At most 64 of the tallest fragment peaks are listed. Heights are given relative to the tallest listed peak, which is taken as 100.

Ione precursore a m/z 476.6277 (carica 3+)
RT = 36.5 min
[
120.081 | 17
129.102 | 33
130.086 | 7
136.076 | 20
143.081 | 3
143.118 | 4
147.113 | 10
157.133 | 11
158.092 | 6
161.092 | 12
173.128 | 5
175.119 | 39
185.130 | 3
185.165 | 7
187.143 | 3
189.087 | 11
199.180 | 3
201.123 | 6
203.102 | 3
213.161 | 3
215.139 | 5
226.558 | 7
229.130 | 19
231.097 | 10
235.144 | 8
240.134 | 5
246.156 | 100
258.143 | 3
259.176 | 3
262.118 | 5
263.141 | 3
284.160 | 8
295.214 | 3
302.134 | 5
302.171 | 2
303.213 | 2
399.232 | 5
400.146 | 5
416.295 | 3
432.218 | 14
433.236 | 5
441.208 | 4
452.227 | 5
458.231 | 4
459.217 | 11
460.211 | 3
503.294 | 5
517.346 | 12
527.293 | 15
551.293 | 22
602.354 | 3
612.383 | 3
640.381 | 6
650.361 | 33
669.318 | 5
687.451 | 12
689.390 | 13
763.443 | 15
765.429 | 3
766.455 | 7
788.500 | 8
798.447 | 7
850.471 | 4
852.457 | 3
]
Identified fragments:
158.092  y1-NH3
175.119  y1
259.176  y4^2+
303.213  y2
399.232  b3
416.295  y3
517.346  y4
527.293  b4
612.383  a5
640.381  b5
687.451  y6
788.500  y7
798.447  b7
Putative peptide: RIEQLTGITIKR
Certainty: near certain, 99%
Modified residues: none; Elemental formula: C62H114N20O18; Calculated mass: 1426.8620 Da; Error: -0.5 ppm; Cleavages seen: 9 of 11; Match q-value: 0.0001; Source protein: Transcriptional regulator (Ferpe_2047, H9UF01); Neutral mass: 1426.861 Da; Residues the ladder does not order: R1-E3

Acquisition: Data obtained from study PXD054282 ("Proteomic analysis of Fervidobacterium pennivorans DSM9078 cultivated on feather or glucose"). Species of origin: Fervidobacterium pennivorans DSM 9078. Sample conditions: strain: DSM 9078; genome: CP003260. The protease used was trypsin. The experiment used Orbitrap Exploris 480 as its mass spectrometer.